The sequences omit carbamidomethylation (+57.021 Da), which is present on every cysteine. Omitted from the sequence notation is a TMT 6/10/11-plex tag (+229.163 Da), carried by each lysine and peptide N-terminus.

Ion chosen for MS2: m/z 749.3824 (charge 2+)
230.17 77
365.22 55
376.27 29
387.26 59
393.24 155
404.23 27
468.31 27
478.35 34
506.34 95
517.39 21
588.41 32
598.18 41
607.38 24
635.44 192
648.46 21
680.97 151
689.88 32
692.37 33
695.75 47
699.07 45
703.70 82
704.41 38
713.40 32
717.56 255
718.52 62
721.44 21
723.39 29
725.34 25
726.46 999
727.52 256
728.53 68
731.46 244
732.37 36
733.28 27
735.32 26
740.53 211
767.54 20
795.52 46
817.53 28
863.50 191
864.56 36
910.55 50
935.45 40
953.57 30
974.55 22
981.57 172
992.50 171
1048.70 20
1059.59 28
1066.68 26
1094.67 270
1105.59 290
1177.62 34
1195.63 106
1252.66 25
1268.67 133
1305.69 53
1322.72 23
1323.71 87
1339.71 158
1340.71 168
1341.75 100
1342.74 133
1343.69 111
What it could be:
1. YLECS(fo)ALTQR (0.90)
Modified residues: formylation on S5; Calculated monoisotopic mass: 1496.7496 Da; Precursor error: +0.4 ppm; Bond coverage: 9 of 9; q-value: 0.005; Measured neutral mass: 1496.750 Da; Order taken from the database: none
Explained peaks: [(1105.59, "y9"), (1094.67, "b7"), (740.53, "p-H2O²⁺"), (635.44, "b3"), (863.50, "y7"), (981.57, "b6"), (992.50, "y8"), (393.24, "b1"), (1195.63, "b8"), (506.34, "b2"), (1323.71, "b9"), (387.26, "y3-NH3"), (365.22, "a1"), (1305.69, "b9-H2O"), (910.55, "b5"), (795.52, "b4"), (864.56, "y7 iso1"), (1177.62, "b8-H2O"), (478.35, "a2"), (588.41, "y5"), (953.57, "a6"), (404.23, "y3"), (1066.68, "a7"), (607.38, "a3"), (974.55, "y8-H2O"), (517.39, "y4"), (767.54, "a4")]

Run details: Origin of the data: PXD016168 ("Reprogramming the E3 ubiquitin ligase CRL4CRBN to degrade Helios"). Sampled organism(s): Homo sapiens. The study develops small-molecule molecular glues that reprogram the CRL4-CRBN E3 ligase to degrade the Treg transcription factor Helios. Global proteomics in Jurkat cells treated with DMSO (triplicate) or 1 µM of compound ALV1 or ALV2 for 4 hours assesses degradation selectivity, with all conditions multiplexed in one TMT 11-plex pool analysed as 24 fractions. The sample: run type: fraction series; strain: Jurkat; material: cells; health: T-cell acute lymphoblastic leukemia cell line; time: 4 hours; tmt channels: vehicle (DMSO) x3, ALV1 1 µM, ALV2 1 µM; fraction: 12. The digesting enzyme was trypsin. Acquisition details: instrument Orbitrap Fusion Lumos, fragmentation CID. Expect fragment mass errors of up to 0.5 m/z.